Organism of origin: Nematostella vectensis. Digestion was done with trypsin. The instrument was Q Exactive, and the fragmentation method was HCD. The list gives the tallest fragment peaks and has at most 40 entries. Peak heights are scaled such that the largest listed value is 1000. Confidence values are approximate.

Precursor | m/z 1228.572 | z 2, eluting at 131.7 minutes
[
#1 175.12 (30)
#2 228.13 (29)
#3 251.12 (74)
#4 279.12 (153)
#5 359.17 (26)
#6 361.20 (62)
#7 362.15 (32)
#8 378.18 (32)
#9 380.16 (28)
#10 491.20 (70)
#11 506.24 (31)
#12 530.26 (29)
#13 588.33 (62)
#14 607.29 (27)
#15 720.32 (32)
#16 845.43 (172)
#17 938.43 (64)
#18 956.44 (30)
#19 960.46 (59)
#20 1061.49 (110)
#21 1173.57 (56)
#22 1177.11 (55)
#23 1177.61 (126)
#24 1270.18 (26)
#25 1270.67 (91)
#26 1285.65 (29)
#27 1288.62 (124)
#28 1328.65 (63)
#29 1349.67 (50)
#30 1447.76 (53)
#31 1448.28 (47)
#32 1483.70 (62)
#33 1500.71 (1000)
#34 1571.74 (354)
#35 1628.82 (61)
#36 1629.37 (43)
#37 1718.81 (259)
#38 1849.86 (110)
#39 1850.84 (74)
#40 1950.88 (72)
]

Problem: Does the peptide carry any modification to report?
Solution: None.

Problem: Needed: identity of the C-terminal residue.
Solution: Arginine, R.

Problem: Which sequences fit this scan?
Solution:
  FMVQTMFAPDNITDQENLWR [firm]

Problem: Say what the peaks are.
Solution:
mz,ion
175.12,y1
228.13,VQ internal
251.12,a2
279.12,b2
359.17,MVQ internal
361.20,y2
362.15,TMF-H2O internal
378.18,b3
380.16,TMF internal
506.24,b4
588.33,y4
607.29,b5
720.32,b6-H2O
845.43,y6
938.43,b8-H2O
956.44,b8
960.46,y7
1061.49,y8
1288.62,y10
1500.71,y12
1571.74,y13
1718.81,y14
1849.86,y15
1950.88,y16